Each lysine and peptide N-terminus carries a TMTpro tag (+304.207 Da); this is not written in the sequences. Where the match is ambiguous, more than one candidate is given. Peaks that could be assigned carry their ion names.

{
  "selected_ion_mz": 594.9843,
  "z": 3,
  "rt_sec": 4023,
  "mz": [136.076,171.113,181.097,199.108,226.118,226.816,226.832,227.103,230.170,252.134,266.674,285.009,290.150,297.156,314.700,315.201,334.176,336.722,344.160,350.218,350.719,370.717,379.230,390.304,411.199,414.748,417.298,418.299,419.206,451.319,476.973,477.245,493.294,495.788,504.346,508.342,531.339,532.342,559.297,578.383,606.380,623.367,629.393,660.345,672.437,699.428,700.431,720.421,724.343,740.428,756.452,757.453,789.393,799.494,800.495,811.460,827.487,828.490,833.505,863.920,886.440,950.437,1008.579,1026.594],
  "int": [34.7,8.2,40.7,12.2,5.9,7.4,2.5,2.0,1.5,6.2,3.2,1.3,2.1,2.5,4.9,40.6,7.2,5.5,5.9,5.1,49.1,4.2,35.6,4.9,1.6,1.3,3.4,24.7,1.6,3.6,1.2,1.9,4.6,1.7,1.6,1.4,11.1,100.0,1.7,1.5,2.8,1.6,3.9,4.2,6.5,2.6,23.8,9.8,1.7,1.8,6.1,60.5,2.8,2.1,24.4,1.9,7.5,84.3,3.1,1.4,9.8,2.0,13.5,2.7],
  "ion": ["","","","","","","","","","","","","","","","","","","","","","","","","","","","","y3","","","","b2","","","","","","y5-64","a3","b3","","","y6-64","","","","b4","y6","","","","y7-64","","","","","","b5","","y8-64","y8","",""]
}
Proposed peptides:
1) STLNLPETGFPM[Oxidation]R [highly likely, 90%]
PTMs: oxidation on M12
Molecular formula: C72[13C]7H128N18[15N]2O24S
Calculated mass: 1781.9307 Da
Measured neutral mass: 1781.931 Da
Order taken from the database: S1-T2, P6-E7, T8-F10, P11-R13

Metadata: Peptides were generated by digestion with trypsin. Tandem mass spectra were obtained on Orbitrap Fusion Lumos.